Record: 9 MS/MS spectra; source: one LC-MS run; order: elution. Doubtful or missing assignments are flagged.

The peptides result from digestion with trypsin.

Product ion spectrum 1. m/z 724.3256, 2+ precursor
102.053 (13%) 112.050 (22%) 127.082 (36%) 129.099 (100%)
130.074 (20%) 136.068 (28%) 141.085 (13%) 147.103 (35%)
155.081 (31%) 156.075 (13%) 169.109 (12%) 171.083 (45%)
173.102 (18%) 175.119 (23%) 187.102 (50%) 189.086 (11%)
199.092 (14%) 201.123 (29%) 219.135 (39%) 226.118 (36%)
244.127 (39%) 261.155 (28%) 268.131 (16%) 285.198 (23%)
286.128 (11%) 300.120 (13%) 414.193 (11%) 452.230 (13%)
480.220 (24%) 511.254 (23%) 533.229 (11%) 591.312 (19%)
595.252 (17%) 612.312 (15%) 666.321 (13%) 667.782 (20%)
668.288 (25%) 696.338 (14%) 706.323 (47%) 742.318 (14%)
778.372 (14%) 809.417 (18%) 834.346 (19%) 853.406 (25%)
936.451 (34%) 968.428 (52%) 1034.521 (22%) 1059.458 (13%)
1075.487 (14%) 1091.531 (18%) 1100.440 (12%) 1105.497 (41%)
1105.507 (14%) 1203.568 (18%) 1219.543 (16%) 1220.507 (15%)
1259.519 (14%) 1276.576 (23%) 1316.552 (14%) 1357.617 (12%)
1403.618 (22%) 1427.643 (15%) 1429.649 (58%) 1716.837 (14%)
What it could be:
1) LGGN[Deamidated]HDFDTTQNK: highly likely, 85%
2) another sequence or form: less likely, 15%
Calculated mass: 1446.6375 Da
Peak assignments:
261.155: y2
591.312: y5
706.323: y6
853.406: y7
968.428: y8
1105.497: y9
1220.507: y10
667.782: y12^2
480.220: b5
595.252: b6
742.318: b7
1059.458: b10
244.127: y2-NH3
1259.519: y11-H2O
1316.552: y12-H2O
668.288: y12^2+i

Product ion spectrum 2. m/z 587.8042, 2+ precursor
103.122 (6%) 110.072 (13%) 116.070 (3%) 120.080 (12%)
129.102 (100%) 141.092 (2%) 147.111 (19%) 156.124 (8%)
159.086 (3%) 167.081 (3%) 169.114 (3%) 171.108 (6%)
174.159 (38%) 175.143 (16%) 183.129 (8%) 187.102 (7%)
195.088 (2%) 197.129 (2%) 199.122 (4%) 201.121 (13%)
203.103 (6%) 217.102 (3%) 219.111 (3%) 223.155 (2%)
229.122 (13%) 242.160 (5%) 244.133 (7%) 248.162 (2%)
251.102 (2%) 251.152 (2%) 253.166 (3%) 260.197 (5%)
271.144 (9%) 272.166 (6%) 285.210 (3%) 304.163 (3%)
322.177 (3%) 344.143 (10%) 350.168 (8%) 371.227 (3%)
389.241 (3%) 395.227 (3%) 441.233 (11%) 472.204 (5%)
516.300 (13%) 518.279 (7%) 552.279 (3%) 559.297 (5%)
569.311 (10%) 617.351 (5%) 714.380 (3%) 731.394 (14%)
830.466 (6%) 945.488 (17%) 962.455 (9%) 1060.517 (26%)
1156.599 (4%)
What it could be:
1) IDDVNVEEIK isolated at M+1: almost certain, 99%
Calculated mass: 1172.5925 Da
Peak assignments:
147.111: y1
260.197: y2
389.241: y3
518.279: y4
617.351: y5
731.394: y6
830.466: y7
945.488: y8
1060.517: y9
229.122: b2
344.143: b3
129.102: y1-H2O
371.227: y3-H2O
714.380: y6-NH3
201.121: a2
472.204: internal NVEE

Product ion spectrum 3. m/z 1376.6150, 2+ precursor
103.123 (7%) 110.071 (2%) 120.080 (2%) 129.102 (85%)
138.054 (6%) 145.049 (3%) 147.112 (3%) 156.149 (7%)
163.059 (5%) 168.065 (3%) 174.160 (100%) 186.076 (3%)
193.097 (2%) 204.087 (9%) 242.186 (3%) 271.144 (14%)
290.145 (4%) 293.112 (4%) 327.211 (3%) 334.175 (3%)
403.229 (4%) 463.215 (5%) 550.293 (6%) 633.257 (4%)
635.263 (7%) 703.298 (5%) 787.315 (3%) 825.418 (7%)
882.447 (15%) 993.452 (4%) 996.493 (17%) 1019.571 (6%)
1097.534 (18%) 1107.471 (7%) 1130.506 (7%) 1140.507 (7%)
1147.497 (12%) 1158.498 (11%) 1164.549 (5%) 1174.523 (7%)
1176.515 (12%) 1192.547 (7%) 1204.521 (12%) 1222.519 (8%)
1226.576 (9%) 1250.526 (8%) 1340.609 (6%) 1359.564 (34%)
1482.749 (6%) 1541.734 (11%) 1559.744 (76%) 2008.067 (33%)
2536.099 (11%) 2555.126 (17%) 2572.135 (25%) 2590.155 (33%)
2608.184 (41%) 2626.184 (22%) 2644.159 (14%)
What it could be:
1) GN[Deamidated]NDDNEYLRLGYETNGGAFFLDR isolated at M+1: about even, 40%
2) GNN[Deamidated]DDNEYLRLGYETNGGAFFLDR isolated at M+1: less likely, 25%
3) GNNDDN[Deamidated]EYLRLGYETNGGAFFLDR isolated at M+1: less likely, 15%
4) GNNDDNEYLRLGYETNGGAFFLDR isolated at M+2: less likely, 5%
The extra dalton could be deamidation or an isotope peak.
Peak assignments (top candidate):
290.145: y2
403.229: y3
550.293: y4
825.418: y7
882.447: y8
996.493: y9
1097.534: y10
1226.576: y11
1559.744: y14
1541.734: y14-H2O
327.211: internal RLG
334.175: internal LGY
463.215: internal LGYE
120.080: immonium F

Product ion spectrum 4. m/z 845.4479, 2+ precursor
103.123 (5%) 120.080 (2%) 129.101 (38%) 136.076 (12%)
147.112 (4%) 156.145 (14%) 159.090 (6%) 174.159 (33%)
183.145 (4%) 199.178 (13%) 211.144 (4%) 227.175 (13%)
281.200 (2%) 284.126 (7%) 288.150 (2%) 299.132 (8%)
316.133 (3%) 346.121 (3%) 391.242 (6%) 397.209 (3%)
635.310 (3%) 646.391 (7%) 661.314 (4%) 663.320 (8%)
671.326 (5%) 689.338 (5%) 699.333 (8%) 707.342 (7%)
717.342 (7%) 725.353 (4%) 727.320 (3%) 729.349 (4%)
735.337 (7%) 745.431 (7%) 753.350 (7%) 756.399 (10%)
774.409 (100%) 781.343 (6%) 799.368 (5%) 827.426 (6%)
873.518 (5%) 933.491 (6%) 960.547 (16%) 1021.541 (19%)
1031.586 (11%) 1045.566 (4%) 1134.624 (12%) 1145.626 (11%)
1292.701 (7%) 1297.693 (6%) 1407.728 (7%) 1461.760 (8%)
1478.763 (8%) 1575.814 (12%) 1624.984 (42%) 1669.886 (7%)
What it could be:
1) LPADFNASQVTGSLIR isolated at M+1: highly likely, 90%
Calculated mass: 1687.8893 Da
Peak assignments:
646.391: y6
873.518: y8
960.547: y9
1031.586: y10
1145.626: y11
1292.701: y12
1407.728: y13
1478.763: y14
1575.814: y15
211.144: b2
397.209: b4
729.349: b7
799.368: b8-NH3
120.080: immonium F

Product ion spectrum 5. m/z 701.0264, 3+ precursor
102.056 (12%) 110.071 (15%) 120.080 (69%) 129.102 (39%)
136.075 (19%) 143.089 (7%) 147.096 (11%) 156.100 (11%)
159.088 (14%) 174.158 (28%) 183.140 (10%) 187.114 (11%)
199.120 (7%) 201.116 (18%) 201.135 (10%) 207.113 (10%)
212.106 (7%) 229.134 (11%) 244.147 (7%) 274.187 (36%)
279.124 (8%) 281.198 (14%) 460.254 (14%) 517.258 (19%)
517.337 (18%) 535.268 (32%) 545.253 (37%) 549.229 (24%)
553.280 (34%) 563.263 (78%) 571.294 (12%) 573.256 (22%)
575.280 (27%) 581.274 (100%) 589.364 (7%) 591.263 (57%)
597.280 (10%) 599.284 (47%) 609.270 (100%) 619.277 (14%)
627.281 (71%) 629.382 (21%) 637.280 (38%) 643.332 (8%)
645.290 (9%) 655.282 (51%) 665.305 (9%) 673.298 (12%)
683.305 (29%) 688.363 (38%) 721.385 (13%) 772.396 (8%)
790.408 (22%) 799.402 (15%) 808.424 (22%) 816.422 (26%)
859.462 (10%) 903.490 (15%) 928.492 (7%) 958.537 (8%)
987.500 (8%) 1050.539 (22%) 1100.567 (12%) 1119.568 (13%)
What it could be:
1) ELIHDLSIESFQLDADVR isolated at M+1: highly likely, 90%
Calculated mass: 2099.0535 Da
Peak assignments:
274.187: y2
460.254: y4
575.280: y5
688.363: y6
816.422: y7
721.385: b6
808.424: b7
1050.539: b9
799.402: y7-NH3
517.258: y9-NH3^2
581.274: y10-H2O^2
790.408: b7-H2O
903.490: b8-H2O
1119.568: b10-H2O
102.056: a1
110.071: immonium H
120.080: immonium F

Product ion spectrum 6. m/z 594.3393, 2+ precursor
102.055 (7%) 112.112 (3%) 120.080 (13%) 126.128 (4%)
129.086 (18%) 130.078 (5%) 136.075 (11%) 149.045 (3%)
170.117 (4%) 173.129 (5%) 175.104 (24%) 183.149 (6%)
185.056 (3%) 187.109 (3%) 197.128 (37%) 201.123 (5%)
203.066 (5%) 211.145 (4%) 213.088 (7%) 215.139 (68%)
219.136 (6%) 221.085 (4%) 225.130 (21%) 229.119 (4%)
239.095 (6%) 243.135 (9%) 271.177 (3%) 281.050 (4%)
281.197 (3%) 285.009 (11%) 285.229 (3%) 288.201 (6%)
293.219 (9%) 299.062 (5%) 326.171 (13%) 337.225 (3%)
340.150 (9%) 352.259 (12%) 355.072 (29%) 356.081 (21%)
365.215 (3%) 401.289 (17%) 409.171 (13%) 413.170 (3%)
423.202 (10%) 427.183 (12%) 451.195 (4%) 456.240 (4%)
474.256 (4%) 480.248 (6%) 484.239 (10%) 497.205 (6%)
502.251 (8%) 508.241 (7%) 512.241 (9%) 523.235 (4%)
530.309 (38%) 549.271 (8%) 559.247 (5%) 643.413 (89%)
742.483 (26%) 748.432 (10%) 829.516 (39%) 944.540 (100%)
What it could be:
1) EIDSVLELLR isolated at M+1: almost certain, 99%
Calculated mass: 1185.6605 Da
Peak assignments:
288.201: y2
401.289: y3
643.413: y5
742.483: y6
829.516: y7
944.540: y8
243.135: b2
271.177: y2-NH3
340.150: b3-H2O
427.183: b4-H2O
102.055: a1
215.139: a2
185.056: internal DS-H2O
187.109: internal SV
201.123: internal ID-CO
203.066: internal DS
229.119: internal ID

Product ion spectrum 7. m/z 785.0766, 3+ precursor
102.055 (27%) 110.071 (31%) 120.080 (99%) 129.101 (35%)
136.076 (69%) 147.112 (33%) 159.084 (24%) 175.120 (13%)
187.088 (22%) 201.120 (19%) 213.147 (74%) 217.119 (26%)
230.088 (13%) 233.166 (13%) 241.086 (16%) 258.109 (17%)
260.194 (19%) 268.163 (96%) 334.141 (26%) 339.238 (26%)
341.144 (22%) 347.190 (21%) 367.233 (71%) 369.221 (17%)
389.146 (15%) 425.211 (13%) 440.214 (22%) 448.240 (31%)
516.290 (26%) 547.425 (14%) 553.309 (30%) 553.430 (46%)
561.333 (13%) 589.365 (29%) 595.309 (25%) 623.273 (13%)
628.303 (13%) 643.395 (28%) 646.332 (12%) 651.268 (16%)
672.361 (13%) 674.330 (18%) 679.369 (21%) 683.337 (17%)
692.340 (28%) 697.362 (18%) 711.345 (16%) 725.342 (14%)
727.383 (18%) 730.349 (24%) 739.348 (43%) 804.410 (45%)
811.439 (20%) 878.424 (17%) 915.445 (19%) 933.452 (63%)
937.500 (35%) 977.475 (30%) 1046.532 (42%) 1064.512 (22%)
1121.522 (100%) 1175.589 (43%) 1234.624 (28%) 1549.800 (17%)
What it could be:
1) VLLPNEVDGLQELEDQLTAEK: highly likely, 90%
Calculated mass: 2352.2060 Da
Peak assignments:
147.112: y1
347.190: y3
448.240: y4
561.333: y5
804.410: y7
933.452: y8
1046.532: y9
1175.589: y10
937.500: b9
1549.800: b14
129.101: y1-H2O
672.361: y6-NH3
915.445: y8-H2O
102.055: immonium E

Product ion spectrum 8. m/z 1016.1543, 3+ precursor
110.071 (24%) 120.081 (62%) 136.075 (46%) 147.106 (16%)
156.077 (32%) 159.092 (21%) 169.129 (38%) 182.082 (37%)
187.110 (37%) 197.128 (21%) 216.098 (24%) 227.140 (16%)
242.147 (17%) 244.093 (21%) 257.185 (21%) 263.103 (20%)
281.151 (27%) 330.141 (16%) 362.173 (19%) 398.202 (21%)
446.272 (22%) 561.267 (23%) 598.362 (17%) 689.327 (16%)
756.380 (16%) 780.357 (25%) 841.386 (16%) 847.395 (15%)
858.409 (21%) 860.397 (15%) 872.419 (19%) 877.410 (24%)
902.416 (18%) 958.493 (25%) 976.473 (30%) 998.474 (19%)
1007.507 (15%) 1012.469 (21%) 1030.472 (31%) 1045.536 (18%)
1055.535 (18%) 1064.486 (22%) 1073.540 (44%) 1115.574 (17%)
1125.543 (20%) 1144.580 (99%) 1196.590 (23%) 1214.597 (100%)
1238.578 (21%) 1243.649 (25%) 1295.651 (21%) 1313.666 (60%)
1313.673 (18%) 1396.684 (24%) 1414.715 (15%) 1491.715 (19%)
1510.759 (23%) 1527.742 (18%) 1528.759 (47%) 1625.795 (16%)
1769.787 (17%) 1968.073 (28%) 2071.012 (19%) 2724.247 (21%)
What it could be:
1) ENLFFNHQLAVTNPVSNYTTNVFDVY: highly likely, 90%
Calculated mass: 3045.4509 Da
Peak assignments:
182.082: y1
281.151: y2
244.093: b2
902.416: b7
1030.472: b8
1214.597: b10
1313.666: b11
1414.715: b12
1528.759: b13
1012.469: b8-H2O
1125.543: b9-H2O
1196.590: b10-H2O
1295.651: b11-H2O
1510.759: b13-H2O
2071.012: b18-H2O
216.098: a2
187.110: internal VS
197.128: internal PV
263.103: internal FD
362.173: internal VFD
398.202: internal NPVS
561.267: internal PVSNY
110.071: immonium H
120.081: immonium F
136.075: immonium Y

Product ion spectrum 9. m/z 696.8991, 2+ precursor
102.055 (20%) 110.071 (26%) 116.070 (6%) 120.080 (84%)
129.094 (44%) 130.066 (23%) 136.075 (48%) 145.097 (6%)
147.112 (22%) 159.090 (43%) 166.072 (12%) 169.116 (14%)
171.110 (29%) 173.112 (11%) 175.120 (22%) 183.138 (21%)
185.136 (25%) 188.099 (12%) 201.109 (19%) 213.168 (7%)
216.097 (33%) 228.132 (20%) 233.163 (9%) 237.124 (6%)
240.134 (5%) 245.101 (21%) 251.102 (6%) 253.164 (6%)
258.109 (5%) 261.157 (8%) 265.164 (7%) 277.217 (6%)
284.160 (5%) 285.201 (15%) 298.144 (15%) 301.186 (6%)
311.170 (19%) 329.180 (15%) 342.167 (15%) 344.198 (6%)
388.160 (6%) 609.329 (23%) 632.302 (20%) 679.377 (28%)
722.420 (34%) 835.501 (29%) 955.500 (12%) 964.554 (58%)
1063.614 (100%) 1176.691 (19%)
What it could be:
1) NTIVEILSFISR isolated at M+1: almost certain, 99%
Calculated mass: 1390.7820 Da
Peak assignments:
175.120: y1
609.329: y5
722.420: y6
835.501: y7
964.554: y8
1063.614: y9
1176.691: y10
216.097: b2
329.180: b3
311.170: b3-H2O
188.099: a2
301.186: a3
233.163: internal FI-CO
261.157: internal FI
102.055: immonium E
120.080: immonium F